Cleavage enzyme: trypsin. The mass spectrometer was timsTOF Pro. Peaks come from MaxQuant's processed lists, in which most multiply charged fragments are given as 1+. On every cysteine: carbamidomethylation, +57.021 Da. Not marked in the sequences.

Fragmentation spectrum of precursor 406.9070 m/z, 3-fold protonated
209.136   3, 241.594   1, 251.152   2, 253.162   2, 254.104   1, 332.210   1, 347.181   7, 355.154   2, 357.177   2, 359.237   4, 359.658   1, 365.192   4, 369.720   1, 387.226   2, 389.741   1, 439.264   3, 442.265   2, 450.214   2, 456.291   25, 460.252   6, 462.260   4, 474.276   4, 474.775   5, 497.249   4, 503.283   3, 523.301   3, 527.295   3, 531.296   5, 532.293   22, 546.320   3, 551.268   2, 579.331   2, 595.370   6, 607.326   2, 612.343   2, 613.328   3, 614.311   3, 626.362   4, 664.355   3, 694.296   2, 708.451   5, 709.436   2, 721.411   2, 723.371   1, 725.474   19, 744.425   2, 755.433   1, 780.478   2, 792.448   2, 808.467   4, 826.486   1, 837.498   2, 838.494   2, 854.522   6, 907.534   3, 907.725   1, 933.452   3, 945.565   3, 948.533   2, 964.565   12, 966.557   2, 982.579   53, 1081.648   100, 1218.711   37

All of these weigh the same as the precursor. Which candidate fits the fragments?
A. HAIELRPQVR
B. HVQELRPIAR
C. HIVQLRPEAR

Option B. Matches (b and y ions) = 1 for A, 8 for B and 2 for C.

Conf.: high, 99%
Peak labels:
* 359.237 = y3
* 456.291 = y4
* 725.474 = y6
* 854.522 = y7
* 982.579 = y8
* 1081.648 = y9
* 365.192 = b3
* 607.326 = b5
* 439.264 = y4-NH3
* 595.370 = y5-NH3
* 708.451 = y6-NH3
* 837.498 = y7-NH3
* 964.565 = y8-H2O
* 347.181 = b3-H2O
* 209.136 = a2
* 1218.711 = precursor
* 357.177 = int VQE
* 527.295 = int QELR